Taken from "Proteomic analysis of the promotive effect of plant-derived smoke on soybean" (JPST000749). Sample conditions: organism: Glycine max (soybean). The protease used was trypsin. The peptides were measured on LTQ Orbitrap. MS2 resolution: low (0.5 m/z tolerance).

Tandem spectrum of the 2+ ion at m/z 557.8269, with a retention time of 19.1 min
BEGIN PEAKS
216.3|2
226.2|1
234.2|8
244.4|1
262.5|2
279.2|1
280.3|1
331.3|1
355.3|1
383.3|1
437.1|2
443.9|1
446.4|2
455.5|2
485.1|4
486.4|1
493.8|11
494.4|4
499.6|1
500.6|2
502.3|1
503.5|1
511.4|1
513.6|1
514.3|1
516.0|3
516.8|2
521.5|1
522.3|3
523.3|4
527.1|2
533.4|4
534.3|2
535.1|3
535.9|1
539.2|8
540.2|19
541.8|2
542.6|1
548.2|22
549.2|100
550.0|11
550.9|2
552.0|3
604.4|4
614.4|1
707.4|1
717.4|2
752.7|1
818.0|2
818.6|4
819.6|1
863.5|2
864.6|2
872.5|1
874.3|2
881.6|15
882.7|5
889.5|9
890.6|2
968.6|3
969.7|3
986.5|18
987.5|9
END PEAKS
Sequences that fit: {"KPATLAGLESK": 0.99}
Chemical formula: C49H87N13O16 | Monoisotopic mass: 1113.6394 Da | Precursor error: -0.1 ppm | Share of listed intensity explained: 59% | Order taken from the database: G7-E9, S10-K11
Ions assigned: 234.2 = y2, 533.4 = y5, 604.4 = y6, 717.4 = y7, 818.6 = y8, 889.5 = y9, 986.5 = y10, 493.8 = y10^2, 881.6 = b9, 494.4 = b5-NH3, 863.5 = b9-H2O, 549.2 = parent-H2O^2, 534.3 = y5 isotope, 819.6 = y8 isotope, 882.7 = b9 isotope, 890.6 = y9 isotope, 987.5 = y10 isotope